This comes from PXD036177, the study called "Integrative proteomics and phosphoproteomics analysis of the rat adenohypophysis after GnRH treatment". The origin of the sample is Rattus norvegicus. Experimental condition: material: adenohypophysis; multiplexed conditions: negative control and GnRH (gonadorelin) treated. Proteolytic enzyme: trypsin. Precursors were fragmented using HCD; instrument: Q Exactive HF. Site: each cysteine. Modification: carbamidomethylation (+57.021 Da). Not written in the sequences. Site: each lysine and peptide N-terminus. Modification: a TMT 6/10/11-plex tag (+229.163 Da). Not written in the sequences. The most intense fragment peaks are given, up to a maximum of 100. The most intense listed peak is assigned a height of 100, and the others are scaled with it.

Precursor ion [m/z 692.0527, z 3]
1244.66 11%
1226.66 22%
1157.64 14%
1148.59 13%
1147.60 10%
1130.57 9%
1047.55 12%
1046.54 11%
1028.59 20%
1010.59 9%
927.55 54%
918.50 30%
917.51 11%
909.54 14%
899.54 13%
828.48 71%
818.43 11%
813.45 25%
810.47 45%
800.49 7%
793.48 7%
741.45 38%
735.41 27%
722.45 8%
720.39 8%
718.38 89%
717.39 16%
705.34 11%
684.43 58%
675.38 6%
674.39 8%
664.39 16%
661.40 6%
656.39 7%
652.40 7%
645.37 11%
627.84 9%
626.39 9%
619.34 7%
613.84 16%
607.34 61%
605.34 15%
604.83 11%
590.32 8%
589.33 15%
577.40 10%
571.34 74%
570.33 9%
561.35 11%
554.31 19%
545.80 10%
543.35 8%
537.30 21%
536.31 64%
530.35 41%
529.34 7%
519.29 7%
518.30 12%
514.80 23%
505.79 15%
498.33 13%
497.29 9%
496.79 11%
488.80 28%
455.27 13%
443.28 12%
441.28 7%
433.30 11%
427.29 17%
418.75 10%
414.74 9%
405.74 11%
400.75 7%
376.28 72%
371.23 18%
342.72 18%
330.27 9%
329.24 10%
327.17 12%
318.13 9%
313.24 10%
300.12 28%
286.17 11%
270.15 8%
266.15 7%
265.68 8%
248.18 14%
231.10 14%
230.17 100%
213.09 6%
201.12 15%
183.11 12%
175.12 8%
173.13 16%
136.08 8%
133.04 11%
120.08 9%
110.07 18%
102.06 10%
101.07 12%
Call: VNQIGSVTES[-18.0106]LQACK
Probability: 0.55
Close rivals: VNQIGSVTES[-18.0106]IQACK, 0.35
The I/L forms fit the peaks equally well.
Peak assignments for the first candidate: Imm-Q 101.07, Imm-E 102.06, Imm-C(cam) 133.04, internal VT-CO 173.13, internal S[-18.0106]L 183.11, internal VT 201.12, internal TE-H2O 213.09, intact tag 230.17, internal TE 231.10, internal TES[-18.0106] 300.12, b1 329.24, y1 376.28, b2 443.28, y2-H2O 518.30, y2 536.31, a3 543.35, b3-NH3 554.31, b3 571.34, y3-H2O 589.33, y3-NH3 590.32, y3 607.34, b4 684.43, y4-H2O 717.39, y4-NH3 718.38, y4 735.41, b5 741.45, a6 800.49, b6-H2O 810.47, b6 828.48, b7-H2O 909.54, y6 917.51, b7 927.55, b8-H2O 1010.59, b8 1028.59, y7 1046.54, y7 13C 1047.55, y8-NH3 1130.57, y8 1147.60, b9 1157.64, b10 1226.66